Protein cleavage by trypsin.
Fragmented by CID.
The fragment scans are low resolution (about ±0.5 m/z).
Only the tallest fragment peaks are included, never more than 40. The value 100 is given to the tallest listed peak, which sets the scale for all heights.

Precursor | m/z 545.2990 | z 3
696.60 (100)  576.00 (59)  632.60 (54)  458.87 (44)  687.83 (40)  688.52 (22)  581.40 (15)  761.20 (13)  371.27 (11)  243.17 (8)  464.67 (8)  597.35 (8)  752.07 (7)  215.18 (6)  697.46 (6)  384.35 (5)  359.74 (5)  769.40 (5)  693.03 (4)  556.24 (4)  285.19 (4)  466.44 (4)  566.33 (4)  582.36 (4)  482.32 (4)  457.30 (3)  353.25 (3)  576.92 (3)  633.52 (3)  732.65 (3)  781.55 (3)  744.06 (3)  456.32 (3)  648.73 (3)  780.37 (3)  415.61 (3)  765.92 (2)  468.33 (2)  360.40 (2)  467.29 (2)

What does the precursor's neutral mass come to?
1632.875 Da, where the mass equals 3 times (m/z − 1.00728).

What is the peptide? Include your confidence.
{"LEQLIGDFHVGHIR": "99%"}

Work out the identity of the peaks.
y12^2: 696.60
y10^2: 576.00
y11^2: 632.60
b8^2: 458.87
y5: 581.40
y13^2: 761.20
b3: 371.27
b2: 243.17
y12^3: 464.67
b5: 597.35
a2: 215.18
y6^2: 359.74
b7: 769.40
y5 isotope: 582.36
y4: 482.32
b3-18: 353.25
a4: 456.32

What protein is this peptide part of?
ABC transporter ATP-binding protein (B9G79_14305, A0A1Z3NB05, Bdellovibrio bacteriovorus), residues 117 to 130; the same sequence is also encoded elsewhere (other genes: 1).